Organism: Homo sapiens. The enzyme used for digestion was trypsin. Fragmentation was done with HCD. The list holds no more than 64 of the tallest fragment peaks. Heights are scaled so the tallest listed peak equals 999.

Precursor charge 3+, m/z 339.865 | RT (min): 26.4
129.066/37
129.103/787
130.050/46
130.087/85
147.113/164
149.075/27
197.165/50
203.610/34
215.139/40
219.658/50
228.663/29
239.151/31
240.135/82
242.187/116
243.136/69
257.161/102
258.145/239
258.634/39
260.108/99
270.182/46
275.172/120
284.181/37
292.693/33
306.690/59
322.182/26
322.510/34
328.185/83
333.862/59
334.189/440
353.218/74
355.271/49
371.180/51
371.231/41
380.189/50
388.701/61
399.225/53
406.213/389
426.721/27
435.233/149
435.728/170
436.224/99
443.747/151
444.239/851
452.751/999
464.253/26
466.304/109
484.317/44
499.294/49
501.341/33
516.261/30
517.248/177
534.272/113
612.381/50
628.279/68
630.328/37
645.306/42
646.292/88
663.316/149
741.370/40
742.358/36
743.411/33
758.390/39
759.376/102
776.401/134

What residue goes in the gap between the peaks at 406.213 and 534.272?
The match is glutamine (Q): gap 128.059, residue mass 128.059.

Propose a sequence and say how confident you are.
LKIEQMQK (prob. 99%)

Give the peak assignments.
y7^2 452.751, y7-NH3^2 444.239, y1-H2O 129.103, parent-NH3^3 334.189, y3 406.213, y2-NH3 258.145, y4-NH3 517.248, y1 147.113, y7-H2O^2 443.747, y5 663.316, y6 776.401, y2 275.172, b2 242.187, y4 534.272, b4-H2O 466.304, y2-H2O 257.161, y6-NH3 759.376, internal-QM 260.108, y5-NH3 646.292, y1-NH3 130.087, internal-KIE-H2O 353.218, internal-IE 243.136, y6^2 388.701, b5^2 306.690, parent-H2O^3 333.862, y6-NH3^2 380.189, b3 355.271, b4 484.317, y5-H2O 645.306, internal-KIE 371.231, internal-IE-CO 215.139, y6-H2O 758.390, y3^2 203.610, b6 743.411, y4-H2O 516.261

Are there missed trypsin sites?
The peptide has 1, after K2.

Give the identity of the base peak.
Identity of m/z 452.751: y7^2 - the last 7 residues (KIEQMQK), charge 2+.

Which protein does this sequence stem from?
U6 snRNA (guanine-N(2))-methyltransferase THUMPD2 (THUMPD2, Q9BTF0), residues 147 to 154.